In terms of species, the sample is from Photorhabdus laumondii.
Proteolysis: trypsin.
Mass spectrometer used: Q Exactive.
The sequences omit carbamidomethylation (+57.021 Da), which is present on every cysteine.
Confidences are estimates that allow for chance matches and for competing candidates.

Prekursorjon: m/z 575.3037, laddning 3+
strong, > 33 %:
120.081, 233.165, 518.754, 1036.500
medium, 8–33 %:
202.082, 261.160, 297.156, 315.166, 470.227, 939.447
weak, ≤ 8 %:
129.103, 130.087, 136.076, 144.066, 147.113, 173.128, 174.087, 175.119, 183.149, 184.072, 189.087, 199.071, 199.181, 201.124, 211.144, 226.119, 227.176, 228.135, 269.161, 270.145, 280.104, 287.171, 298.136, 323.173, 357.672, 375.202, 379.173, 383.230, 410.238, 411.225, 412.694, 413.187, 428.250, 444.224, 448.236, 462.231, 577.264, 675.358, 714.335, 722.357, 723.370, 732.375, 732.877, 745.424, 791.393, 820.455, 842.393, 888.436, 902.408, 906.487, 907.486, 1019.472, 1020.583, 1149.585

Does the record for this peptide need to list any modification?
Negative.

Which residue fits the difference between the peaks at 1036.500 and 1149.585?
The step is 113.085; leucine or isoleucine (L/I) has residue mass 113.084 and matches it.

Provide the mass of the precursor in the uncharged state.
Neutral mass: 1722.889 Da; formula: (m/z − 1.00728) × 3.

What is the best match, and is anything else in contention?
FLNSLLPPQHECLR [99%]

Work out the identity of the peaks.
y1 175.119, y3 448.236, y5 714.335, y5^2 357.672, y6 842.393, y7 939.447, y7^2 470.227, y8 1036.500, y8^2 518.754, y9 1149.585, y11^2 675.358, y12^2 732.375, b2 261.160, b3 375.202, b4 462.231, y6-18^2 412.694, y6-17^2 413.187, y8-17 1019.472, y12-18^2 723.370, b4-18 444.224, a2 233.165, int SL-28 173.128, int NS-28 174.087, int LP-28 183.149, int NS-18 184.072, int LL-28 199.181, int SL 201.124, int NS 202.082, int LP 211.144, int PQ 226.119, int LL 227.176, int LN 228.135, int LNS-18 297.156, int LNS 315.166, int PPQ 323.173, int LNSL 428.250, imm F 120.081, y12^2 13C 732.877

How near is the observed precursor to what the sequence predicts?
Calculation gives m/z 575.3031, hence an error of +1.0 ppm.

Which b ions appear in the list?
b2, b3 and b4.